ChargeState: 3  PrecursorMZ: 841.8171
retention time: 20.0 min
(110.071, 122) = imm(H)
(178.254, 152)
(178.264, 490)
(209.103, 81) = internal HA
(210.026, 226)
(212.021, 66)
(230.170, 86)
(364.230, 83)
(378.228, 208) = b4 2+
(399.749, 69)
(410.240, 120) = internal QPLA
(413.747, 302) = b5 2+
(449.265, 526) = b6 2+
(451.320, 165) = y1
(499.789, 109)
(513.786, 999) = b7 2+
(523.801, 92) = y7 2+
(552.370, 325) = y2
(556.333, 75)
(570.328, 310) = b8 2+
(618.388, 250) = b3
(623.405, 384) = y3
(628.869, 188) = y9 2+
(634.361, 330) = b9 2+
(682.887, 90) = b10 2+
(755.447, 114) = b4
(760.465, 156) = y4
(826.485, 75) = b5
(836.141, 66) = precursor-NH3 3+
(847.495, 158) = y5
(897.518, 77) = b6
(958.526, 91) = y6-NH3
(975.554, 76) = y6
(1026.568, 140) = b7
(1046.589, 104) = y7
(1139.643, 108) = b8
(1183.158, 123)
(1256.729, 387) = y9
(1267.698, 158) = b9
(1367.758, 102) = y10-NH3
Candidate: [+304.2071]-KGQHAAEIQPLAQSHATK[+304.2071]
ID confidence: 65%
Competing matches: K[+304.2071]GQHAAEIQPLAQSHATK[+304.2071], probability 30%
Protein match: Myoglobin (Mb, P04247)
Position in protein: 80-97
Protein's organism: Mus musculus

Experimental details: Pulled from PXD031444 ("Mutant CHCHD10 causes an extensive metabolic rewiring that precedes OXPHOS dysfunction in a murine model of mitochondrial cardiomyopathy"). Biological source: Mus musculus. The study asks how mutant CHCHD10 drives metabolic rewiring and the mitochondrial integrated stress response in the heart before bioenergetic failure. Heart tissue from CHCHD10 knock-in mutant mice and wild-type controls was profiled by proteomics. Digestion protease: trypsin. The measurements used Orbitrap Fusion Lumos as the mass spectrometer and HCD for fragmentation.